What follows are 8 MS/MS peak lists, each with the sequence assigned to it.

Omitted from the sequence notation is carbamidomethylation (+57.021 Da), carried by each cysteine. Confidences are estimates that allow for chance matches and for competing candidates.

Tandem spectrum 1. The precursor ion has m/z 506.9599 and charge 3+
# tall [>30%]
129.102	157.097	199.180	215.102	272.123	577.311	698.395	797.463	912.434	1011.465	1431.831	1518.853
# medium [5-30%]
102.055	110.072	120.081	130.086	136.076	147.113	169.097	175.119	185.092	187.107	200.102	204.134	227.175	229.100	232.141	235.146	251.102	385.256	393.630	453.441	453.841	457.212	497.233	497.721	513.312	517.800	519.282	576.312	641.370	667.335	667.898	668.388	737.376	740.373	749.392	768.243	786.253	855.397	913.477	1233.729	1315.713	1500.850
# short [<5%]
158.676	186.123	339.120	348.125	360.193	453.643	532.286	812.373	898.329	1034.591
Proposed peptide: SPTKAPHLQLIEGK
Confidence: 99%
Explained intensity: 27%
Ion assignments:
| m/z | ion |
|---|---|
| 147.11 | y1 |
| 204.13 | y2 |
| 1034.59 | y9 |
| 517.80 | y9++ |
| 1233.73 | y11 |
| 667.90 | y12++ |
| 1431.83 | y13 |
| 185.09 | b2 |
| 360.19 | b7++ |
| 1315.71 | b12 |
| 129.10 | y1-H2O |
| 130.09 | y1-NH3 |
| 186.12 | y2-H2O |
| 187.11 | y2-NH3 |
| 157.10 | a2 |
| 1518.85 | precursor |
| 102.06 | imm. E |
| 110.07 | imm. H |

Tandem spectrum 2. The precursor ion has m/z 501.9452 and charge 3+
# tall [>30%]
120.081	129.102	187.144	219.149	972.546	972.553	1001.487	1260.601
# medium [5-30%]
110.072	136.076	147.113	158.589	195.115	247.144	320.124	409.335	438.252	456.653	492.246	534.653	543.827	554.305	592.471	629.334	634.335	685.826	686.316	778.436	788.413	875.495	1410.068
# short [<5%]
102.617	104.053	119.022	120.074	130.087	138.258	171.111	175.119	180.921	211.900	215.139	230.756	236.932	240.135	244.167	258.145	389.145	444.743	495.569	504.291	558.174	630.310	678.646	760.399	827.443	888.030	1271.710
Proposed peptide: VFDGIPPPYDKKK
Confidence: 90%
Explained intensity: 41%
Ion assignments:
| m/z | ion |
|---|---|
| 147.11 | y1 |
| 778.44 | y6 |
| 875.50 | y7 |
| 438.25 | y7++ |
| 972.55 | y8 |
| 247.14 | b2 |
| 629.33 | b6 |
| 129.10 | y1-H2O |
| 130.09 | y1-NH3 |
| 219.15 | a2 |
| 320.12 | int(FDG) |
| 120.08 | imm. F |
| 136.08 | imm. Y |

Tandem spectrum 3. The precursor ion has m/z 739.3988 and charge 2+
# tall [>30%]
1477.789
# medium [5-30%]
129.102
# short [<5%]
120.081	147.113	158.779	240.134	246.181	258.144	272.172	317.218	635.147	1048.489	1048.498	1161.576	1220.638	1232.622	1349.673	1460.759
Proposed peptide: KEGGLDDSVFIAVK
Confidence: 90%
Explained intensity: 91%
Ion assignments:
| m/z | ion |
|---|---|
| 147.11 | y1 |
| 246.18 | y2 |
| 317.22 | y3 |
| 1220.64 | y12 |
| 1349.67 | y13 |
| 258.14 | b2 |
| 1048.50 | b10 |
| 1161.58 | b11 |
| 1232.62 | b12 |
| 129.10 | y1-H2O |
| 240.13 | b2-H2O |
| 1477.79 | precursor |
| 120.08 | imm. F |

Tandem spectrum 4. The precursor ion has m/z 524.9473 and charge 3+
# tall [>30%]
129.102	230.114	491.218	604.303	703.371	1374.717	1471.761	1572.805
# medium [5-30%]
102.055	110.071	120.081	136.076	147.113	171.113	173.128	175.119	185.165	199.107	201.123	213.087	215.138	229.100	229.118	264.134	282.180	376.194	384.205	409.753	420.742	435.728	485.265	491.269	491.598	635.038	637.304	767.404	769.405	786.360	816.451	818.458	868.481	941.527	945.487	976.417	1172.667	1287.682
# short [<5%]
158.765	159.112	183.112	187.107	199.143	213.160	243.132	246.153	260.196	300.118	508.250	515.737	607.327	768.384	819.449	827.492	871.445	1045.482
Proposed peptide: TPSDVKELVLDNSR
Confidence: 99%
Explained intensity: 48%
Ion assignments:
| m/z | ion |
|---|---|
| 175.12 | y1 |
| 376.19 | y3 |
| 491.22 | y4 |
| 604.30 | y5 |
| 703.37 | y6 |
| 816.45 | y7 |
| 945.49 | y8 |
| 1172.67 | y10 |
| 1287.68 | y11 |
| 1374.72 | y12 |
| 1471.76 | y13 |
| 199.11 | b2 |
| 435.73 | b8++ |
| 485.27 | b9++ |
| 171.11 | a2 |
| 185.17 | int(LV-CO) |
| 201.12 | int(LD-CO) |
| 213.16 | int(LV) |
| 215.14 | int(EL-CO) |
| 229.12 | int(LD) |
| 243.13 | int(EL) |
| 300.12 | int(PSD) |
| 102.06 | imm. E |

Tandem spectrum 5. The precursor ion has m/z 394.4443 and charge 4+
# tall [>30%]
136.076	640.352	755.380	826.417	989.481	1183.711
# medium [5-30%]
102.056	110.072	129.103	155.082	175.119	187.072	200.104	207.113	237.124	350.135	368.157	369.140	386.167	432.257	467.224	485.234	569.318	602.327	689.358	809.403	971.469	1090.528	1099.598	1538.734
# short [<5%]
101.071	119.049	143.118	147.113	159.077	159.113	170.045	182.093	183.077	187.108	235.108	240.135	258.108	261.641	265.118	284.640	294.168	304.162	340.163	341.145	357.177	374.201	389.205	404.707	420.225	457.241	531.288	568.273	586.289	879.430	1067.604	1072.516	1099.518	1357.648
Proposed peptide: QAGEVTYADAHKER
Confidence: 99%
Explained intensity: 76%
Ion assignments:
| m/z | ion |
|---|---|
| 175.12 | y1 |
| 304.16 | y2 |
| 432.26 | y3 |
| 569.32 | y4 |
| 640.35 | y5 |
| 755.38 | y6 |
| 826.42 | y7 |
| 989.48 | y8 |
| 1090.53 | y9 |
| 200.10 | b2 |
| 386.17 | b4 |
| 485.23 | b5 |
| 586.29 | b6 |
| 404.71 | y7-H2O++ |
| 971.47 | y8-H2O |
| 1072.52 | y9-H2O |
| 1357.65 | y12-H2O |
| 182.09 | b2-H2O |
| 183.08 | b2-NH3 |
| 368.16 | b4-H2O |
| 369.14 | b4-NH3 |
| 467.22 | b5-H2O |
| 568.27 | b6-H2O |
| 101.07 | a1 |
| 457.24 | a5 |
| 159.08 | int(GE-CO) |
| 187.07 | int(GE) |
| 207.11 | int(YA-CO) |
| 235.11 | int(YA) |
| 237.12 | int(TY-CO) |
| 258.11 | int(AGE) |
| 265.12 | int(TY) |
| 350.14 | int(YAD) |
| 357.18 | int(AGEV) |
| 102.06 | imm. E |
| 110.07 | imm. H |
| 136.08 | imm. Y |

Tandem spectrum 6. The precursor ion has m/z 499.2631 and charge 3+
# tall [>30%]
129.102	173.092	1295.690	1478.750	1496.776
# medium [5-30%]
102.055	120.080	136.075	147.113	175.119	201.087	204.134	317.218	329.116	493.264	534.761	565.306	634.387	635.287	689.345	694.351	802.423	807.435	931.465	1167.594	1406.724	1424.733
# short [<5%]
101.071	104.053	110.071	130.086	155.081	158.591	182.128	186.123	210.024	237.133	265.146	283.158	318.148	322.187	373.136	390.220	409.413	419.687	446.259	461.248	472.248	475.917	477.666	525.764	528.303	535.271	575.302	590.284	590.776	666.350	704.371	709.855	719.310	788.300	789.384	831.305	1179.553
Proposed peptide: AEKVHELNEEIGK
Confidence: 99%
Explained intensity: 60%
Ion assignments:
| m/z | ion |
|---|---|
| 147.11 | y1 |
| 204.13 | y2 |
| 317.22 | y3 |
| 446.26 | y4 |
| 575.30 | y5 |
| 689.35 | y6 |
| 802.42 | y7 |
| 931.47 | y8 |
| 534.76 | y9++ |
| 1167.59 | y10 |
| 1295.69 | y11 |
| 1424.73 | y12 |
| 201.09 | b2 |
| 565.31 | b5 |
| 283.16 | b5++ |
| 694.35 | b6 |
| 807.44 | b7 |
| 461.25 | b8++ |
| 525.76 | b9++ |
| 1179.55 | b10 |
| 590.28 | b10++ |
| 129.10 | y1-H2O |
| 130.09 | y1-NH3 |
| 186.12 | y2-H2O |
| 1406.72 | y12-H2O |
| 173.09 | a2 |
| 666.35 | a6 |
| 493.26 | precursor-H2O+++ |
| 237.13 | int(VH) |
| 373.14 | int(NEE) |
| 102.06 | imm. E |
| 110.07 | imm. H |

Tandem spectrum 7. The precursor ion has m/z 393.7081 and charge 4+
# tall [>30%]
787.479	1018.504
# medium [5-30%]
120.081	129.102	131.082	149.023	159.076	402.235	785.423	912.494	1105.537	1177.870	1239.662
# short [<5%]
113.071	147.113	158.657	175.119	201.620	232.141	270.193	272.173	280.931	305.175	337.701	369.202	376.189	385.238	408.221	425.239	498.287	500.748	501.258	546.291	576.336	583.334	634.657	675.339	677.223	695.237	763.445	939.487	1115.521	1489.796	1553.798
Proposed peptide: QGFPM(ox)KQGVLTHGR
Confidence: 90%
Explained intensity: 10%
Ion assignments:
| m/z | ion |
|---|---|
| 175.12 | y1 |
| 232.14 | y2 |
| 369.20 | y3 |
| 583.33 | y5 |
| 498.29 | y9++ |
| 1239.66 | y11 |
| 425.24 | y8-H2O++ |
| 120.08 | imm. F |

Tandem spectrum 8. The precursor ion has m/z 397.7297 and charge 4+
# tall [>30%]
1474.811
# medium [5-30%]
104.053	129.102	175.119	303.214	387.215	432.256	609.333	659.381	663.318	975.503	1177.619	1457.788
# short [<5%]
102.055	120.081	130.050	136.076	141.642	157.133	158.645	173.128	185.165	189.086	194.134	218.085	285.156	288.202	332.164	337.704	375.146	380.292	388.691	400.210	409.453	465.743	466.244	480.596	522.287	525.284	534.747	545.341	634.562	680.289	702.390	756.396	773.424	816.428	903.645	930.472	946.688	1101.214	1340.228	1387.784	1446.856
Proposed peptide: ISTRPFLNNIEKR
Confidence: 99%
Explained intensity: 59%
Ion assignments:
| m/z | ion |
|---|---|
| 175.12 | y1 |
| 303.21 | y2 |
| 432.26 | y3 |
| 545.34 | y4 |
| 659.38 | y5 |
| 773.42 | y6 |
| 387.22 | y6++ |
| 1387.78 | y11 |
| 1474.81 | y12 |
| 702.39 | b6 |
| 522.29 | b9++ |
| 756.40 | y6-NH3 |
| 1457.79 | y12-NH3 |
| 173.13 | a2 |
| 189.09 | int(ST) |
| 102.06 | imm. E |
| 120.08 | imm. F |

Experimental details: Sample: Homo sapiens. The digestion used trypsin. Mass spectrometer used: Q Exactive Plus. The peak lists were processed by MaxQuant, which moves fragments of known charge to their 1+ m/z.